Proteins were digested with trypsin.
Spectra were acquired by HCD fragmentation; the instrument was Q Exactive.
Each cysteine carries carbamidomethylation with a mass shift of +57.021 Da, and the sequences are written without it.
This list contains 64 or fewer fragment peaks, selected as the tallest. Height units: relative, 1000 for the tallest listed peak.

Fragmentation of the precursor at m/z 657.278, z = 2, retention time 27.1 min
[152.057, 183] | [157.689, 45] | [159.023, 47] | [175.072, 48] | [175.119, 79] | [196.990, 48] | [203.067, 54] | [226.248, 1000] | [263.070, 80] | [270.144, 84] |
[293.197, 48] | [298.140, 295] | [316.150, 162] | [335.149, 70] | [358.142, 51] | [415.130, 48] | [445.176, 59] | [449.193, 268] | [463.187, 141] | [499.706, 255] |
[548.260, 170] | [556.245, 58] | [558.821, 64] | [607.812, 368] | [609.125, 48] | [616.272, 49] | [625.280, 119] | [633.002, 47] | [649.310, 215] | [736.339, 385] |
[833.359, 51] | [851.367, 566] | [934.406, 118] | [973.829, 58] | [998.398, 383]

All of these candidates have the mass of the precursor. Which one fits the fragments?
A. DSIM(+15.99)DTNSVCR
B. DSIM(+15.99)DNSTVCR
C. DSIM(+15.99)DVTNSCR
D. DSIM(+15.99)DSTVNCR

D
b and y ions matched to peaks: 10 for A, 10 for B, 10 for C and 13 for D.

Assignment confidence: confident, 99%
Assigned peaks: a_2 (175.072), y_1 (175.119), b_2 (203.067), internal M(+15.99)D (263.070), b_3-H2O (298.140), b_3 (316.150), y_2 (335.149), b_4-H2O (445.176), y_3 (449.193), b_4 (463.187), y_8^2 (499.706), y_4 (548.260), y_9^2 (556.245), prec-CH4SO^2 (625.280), y_5 (649.310), y_6 (736.339), y_7-H2O (833.359), y_7 (851.367), y_8-CH4SO (934.406), y_8 (998.398)